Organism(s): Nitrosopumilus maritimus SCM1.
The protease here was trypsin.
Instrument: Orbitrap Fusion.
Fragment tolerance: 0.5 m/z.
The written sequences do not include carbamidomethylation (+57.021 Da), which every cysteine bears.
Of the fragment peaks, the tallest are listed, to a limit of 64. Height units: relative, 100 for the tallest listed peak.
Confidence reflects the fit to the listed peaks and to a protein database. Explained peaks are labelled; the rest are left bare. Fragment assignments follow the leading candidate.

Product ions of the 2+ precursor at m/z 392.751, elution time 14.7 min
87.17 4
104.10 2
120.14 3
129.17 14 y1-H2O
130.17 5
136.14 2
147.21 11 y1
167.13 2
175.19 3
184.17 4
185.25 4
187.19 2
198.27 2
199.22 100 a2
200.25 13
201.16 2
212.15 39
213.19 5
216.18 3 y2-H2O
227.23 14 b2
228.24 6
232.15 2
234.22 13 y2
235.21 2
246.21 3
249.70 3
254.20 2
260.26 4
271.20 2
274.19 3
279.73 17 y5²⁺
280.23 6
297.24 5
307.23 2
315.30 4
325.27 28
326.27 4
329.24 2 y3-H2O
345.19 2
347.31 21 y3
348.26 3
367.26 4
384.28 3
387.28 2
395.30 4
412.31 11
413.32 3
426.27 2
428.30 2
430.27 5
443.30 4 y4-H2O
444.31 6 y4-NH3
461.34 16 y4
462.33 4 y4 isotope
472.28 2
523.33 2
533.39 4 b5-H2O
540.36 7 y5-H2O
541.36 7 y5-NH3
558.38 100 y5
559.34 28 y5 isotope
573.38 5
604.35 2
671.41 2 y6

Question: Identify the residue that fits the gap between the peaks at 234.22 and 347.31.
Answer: The step is 113.09; leucine or isoleucine (L/I) has residue mass 113.08 and matches it.

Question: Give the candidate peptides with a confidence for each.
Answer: LIPNLSK
Estimated probability: 0.99

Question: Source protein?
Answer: Radical SAM domain protein (Nmar_1388, A9A3M2), residues 374 to 380.

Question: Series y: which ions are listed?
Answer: y1, y2, y3, y4, y5 and y6.

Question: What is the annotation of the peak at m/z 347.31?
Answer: The peak at m/z 347.31 is assigned to y3, which represents the last 3 residues (LSK), charge 1+.